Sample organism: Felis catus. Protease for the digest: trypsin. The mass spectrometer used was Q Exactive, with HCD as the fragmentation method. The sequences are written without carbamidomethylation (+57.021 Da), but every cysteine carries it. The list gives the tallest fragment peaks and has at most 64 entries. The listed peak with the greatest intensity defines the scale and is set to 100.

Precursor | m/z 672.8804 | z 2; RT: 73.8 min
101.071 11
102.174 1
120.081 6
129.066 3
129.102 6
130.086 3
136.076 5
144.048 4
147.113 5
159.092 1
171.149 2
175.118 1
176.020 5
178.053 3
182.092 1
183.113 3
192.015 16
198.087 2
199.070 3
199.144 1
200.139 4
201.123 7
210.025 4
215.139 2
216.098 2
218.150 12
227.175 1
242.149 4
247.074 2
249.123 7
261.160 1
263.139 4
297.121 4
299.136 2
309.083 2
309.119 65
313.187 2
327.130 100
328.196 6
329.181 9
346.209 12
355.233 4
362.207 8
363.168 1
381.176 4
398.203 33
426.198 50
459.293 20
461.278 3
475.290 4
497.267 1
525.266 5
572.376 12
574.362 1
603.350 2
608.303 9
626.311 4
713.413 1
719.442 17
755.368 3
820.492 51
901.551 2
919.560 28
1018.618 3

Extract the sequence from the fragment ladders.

Precursor neutral mass is 1343.746 Da (m/z 672.8804, charge state 2+).

y series | from C-terminus | start H2O + H+ (19.018):
y1 147.113: +128.095 = K
y2 218.150: +71.037 = A
y3 346.209: +128.059 = Q
y4 459.293: +113.084 = L/I
y5 572.376: +113.083 = L/I
y6 719.442: +147.066 = F
y7 820.492: +101.050 = T
y8 919.560: +99.068 = V
Subtract the last y ion from the whole peptide (MH+): 425.19 = a gap of unknown composition

b series | from N-terminus | start H+ (1.007):
b ion 199.070: +198.063 = a gap of unknown composition
b ion 327.130: +128.060 = Q
b ion 426.198: +99.068 = V
b ion 525.266: +99.068 = V
b ion 626.311: +101.045 = T

The steps fix (198.063 Da)QVVTFLLQAK, where a mass stands for residues that they leave open. L stands for leucine or isoleucine, which have the same mass.

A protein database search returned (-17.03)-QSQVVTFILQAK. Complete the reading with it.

The gap of 198.063 is (-17.03)-QS, calculated 198.064.
Calculated mass 1343.745 Da; observed 1343.746 Da.

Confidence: 0.99
Peaks accounted for: 101.071: imm. Q, 120.081: imm. F, 129.102: y1-H2O+, 130.086: y1-NH3+, 147.113: y1+, 171.149: internal-VV-CO, 198.087: internal-SQ-H2O, 199.070: b2+, 199.144: internal-VV, 200.139: y2-H2O+, 201.123: y2-NH3+, 216.098: internal-SQ, 218.150: y2+, 227.175: internal-IL, 242.149: internal-LQ, 249.123: internal-TF, 261.160: internal-FI, 299.136: a3+, 309.119: b3-H2O+, 313.187: internal-LQA, 327.130: b3+, 328.196: y3-H2O+, 329.181: y3-NH3+, 346.209: y3+, 355.233: internal-ILQ, 362.207: internal-TFI, 398.203: a4+, 426.198: b4+, 459.293: y4+, 461.278: internal-VTFI, 475.290: internal-TFIL, 525.266: b5+, 572.376: y5+, 608.303: b6-H2O+, 626.311: b6+, 719.442: y6+, 755.368: b7-H2O+, 820.492: y7+, 901.551: y8-H2O+, 919.560: y8+